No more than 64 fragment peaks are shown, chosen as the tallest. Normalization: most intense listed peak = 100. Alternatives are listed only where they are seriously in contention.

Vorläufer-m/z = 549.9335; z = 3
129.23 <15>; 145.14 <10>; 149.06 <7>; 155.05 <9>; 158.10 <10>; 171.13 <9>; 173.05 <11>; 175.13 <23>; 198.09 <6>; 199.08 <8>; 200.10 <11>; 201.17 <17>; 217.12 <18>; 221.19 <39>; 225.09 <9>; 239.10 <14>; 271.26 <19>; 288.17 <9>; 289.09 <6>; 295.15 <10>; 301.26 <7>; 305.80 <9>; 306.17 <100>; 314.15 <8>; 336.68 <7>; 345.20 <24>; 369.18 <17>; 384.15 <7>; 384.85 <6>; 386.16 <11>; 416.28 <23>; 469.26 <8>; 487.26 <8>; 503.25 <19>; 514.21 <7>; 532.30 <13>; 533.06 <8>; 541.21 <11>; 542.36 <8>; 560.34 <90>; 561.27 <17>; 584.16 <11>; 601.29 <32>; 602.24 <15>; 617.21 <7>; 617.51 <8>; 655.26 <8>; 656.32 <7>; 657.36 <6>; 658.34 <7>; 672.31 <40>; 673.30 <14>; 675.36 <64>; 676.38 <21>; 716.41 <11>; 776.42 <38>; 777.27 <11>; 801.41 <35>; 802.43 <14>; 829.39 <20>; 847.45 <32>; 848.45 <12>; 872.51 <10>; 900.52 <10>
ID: KAADTNAEATDGSAGLR (near certain)
Modified residues: none
Molecular formula: C65H110N22O28
Calculated mass: 1646.7860 Da
Precursor mass error: -4.4 ppm
Share of listed intensity explained: 61%
Bonds covered: 14 of 16
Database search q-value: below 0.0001
Source protein: Chlorophyll synthase (AB1Y20_020379, A0AB34JWY6)
Measured neutral mass: 1646.779 Da
Matched peaks: 175.13 y1+, 288.17 y2+, 345.20 y3+, 416.28 y4+, 503.25 y5+, 560.34 y6+, 675.36 y7+, 776.42 y8+, 847.45 y9+, 200.10 b2+, 271.26 b3+, 386.16 b4+, 601.29 b6+, 301.26 b6++, 672.31 b7+, 336.68 b7++, 801.41 b8+, 872.51 b9+, 158.10 y1-NH3+, 658.34 y7-NH3+, 829.39 y9-H2O+, 369.18 b4-NH3+, 469.26 b5-H2O+, 655.26 b7-NH3+, 487.26 b5+ or b10++, 561.27 y6+ iso1, 602.24 b6+ iso1, 673.30 b7+ iso1, 676.38 y7+ iso1, 777.27 y8+ iso1, 802.43 b8+ iso1, 848.45 y9+ iso1

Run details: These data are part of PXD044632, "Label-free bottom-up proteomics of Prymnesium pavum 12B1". The sample originates from Prymnesium parvum. Conditions of this sample: strain: 12B1; material: lyophilized cell pellet; extract: tryptic peptides (urea/SDS lysate). Digestion: trypsin. Precursors were fragmented using HCD; instrument: Orbitrap Fusion. Fragment masses are of low resolution, good to about 0.5 m/z.